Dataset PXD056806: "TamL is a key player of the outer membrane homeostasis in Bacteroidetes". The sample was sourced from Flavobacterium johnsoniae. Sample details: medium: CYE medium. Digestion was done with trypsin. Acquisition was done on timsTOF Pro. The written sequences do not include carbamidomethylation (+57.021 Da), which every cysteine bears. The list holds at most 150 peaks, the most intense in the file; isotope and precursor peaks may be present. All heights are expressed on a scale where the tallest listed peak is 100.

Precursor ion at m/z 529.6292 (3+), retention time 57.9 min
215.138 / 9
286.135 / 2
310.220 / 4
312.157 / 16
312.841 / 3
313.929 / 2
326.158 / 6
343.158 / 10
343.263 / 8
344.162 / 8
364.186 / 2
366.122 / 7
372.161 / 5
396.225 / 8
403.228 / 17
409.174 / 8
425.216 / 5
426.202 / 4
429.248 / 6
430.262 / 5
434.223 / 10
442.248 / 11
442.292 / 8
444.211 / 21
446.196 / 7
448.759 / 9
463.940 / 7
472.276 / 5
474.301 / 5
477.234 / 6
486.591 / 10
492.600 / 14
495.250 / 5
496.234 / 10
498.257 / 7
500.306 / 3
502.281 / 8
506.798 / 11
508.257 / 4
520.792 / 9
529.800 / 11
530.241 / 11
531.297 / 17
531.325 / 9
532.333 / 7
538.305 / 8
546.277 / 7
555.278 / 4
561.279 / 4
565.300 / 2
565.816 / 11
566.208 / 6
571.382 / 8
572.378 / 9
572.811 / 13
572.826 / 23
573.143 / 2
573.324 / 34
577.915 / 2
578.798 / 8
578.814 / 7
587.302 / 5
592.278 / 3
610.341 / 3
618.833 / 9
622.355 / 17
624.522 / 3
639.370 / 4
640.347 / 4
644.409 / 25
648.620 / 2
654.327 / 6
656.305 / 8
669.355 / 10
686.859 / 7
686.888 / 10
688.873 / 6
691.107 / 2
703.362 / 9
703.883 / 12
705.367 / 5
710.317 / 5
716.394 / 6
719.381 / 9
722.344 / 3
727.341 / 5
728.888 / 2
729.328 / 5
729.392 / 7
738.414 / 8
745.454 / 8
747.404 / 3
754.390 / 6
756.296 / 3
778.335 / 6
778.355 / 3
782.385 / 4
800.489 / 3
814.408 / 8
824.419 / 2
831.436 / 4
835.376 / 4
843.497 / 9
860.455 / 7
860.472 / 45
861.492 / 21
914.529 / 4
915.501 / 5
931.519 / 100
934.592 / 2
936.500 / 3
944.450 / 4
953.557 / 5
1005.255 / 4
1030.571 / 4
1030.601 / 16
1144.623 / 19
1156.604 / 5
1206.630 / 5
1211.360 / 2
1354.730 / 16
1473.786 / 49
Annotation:
| m/z | ion |
|---|---|
| 215.138 | b(2) |
| 343.158 | EVN internal |
| 403.228 | y(3) |
| 444.211 | TEVN internal |
| 472.276 | TLKE internal |
| 506.798 | y(9)-H2O^2+ |
| 531.325 | y(4) |
| 572.826 | y(10)^2+ |
| 622.355 | y(11)^2+ |
| 644.409 | y(5) |
| 686.888 | y(12)^2+ |
| 728.888 | y(13)-NH3^2+ |
| 745.454 | y(6) |
| 824.419 | b(8)-H2O |
| 860.472 | y(7) |
| 931.519 | y(8) |
| 1030.601 | y(9) |
| 1144.623 | y(10) |
| 1354.730 | y(12)-H2O |
| 1473.786 | y(13) |
Candidate peptides:
  ITEVNVADTLKEVR 0.99
Calculated mass: 1585.8675 Da; Mass error: -1.1 ppm; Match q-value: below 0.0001; Protein: Signal recognition particle protein (ffh, A0A1M5KVF0); Order not shown by the fragments: E12-R14